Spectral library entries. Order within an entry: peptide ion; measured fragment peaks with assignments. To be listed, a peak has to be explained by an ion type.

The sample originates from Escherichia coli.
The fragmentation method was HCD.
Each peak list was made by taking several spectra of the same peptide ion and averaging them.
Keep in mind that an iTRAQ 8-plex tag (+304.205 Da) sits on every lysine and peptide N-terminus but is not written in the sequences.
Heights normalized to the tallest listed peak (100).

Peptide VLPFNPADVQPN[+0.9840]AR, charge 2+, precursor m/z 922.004
158.093 : 4% y1-NH3+; 175.120 : 16% y1+; 212.104 : 3% internal NP; 226.120 : 3% internal QP; 229.133 : 4% y2-NH3+; 246.158 : 100% y2+; 284.126 : 3% internal PAD; 305.211 : 18% whole tag
359.174 : 4% internal PFN; 361.186 : 3% y3+; 376.287 : 9% a1+; 404.281 : 64% b1+; 441.212 : 3% y4-NH3+; 458.241 : 6% y4+; 489.373 : 6% a2+; 517.365 : 25% b2+
685.369 : 13% y6+; 875.531 : 4% b5+; 968.484 : 6% y9+; 1082.531 : 4% y10+; 1158.638 : 3% b8+; 1326.653 : 18% y12+; 1439.741 : 8% y13+
Est. probability: 99%